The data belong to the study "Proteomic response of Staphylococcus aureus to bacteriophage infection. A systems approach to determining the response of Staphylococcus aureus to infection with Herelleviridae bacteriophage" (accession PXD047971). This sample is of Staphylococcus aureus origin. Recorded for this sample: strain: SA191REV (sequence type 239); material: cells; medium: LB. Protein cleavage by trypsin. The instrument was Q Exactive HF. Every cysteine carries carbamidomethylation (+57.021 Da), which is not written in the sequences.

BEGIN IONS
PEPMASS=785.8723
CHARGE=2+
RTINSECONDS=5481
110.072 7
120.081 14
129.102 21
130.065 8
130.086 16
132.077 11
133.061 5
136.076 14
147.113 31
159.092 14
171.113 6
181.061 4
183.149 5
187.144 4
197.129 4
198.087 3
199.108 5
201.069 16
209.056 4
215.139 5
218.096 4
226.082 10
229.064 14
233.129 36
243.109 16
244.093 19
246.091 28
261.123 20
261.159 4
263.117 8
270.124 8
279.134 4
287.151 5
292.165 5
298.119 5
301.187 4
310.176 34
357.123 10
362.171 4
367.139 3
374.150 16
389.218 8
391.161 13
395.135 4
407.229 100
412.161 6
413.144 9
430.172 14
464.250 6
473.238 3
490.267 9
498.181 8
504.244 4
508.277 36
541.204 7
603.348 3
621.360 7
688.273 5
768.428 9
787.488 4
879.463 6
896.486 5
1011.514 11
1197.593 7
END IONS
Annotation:
  120.081 immonium F
  129.102 y1-H2O
  130.086 y1-NH3
  136.076 immonium Y
  147.113 y1
  159.092 immonium W
  171.113 internal TP-CO
  187.144 internal LT-CO
  197.129 internal LT-H2O
  199.108 internal TP
  215.139 internal LT
  218.096 a2
  229.064 b2-NH3
  233.129 internal PY-CO
  243.109 internal NQ
  244.093 internal DQ
  246.091 b2
  261.123 internal PY
  261.159 internal FL
  292.165 y2-H2O
  310.176 y2
  357.123 b3-NH3
  362.171 internal TPY
  374.150 b3
  389.218 y3-H2O
  391.161 internal DQF
  407.229 y3
  430.172 internal QWD
  490.267 y4-H2O
  504.244 internal DQFL
  508.277 y4
  603.348 y5-H2O
  621.360 y5
  768.428 y6
  879.463 y7-NH3
  896.486 y7
  1011.514 y8
  1197.593 y9
Matches:
1) MNQWDQFLTPYK 0.99
Molecular formula: C73H103N17O20S; Calculated mass: 1569.7286 Da; Error: +0.9 ppm; Cleavages seen: 10 of 11; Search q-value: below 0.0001; Measured neutral mass: 1569.730 Da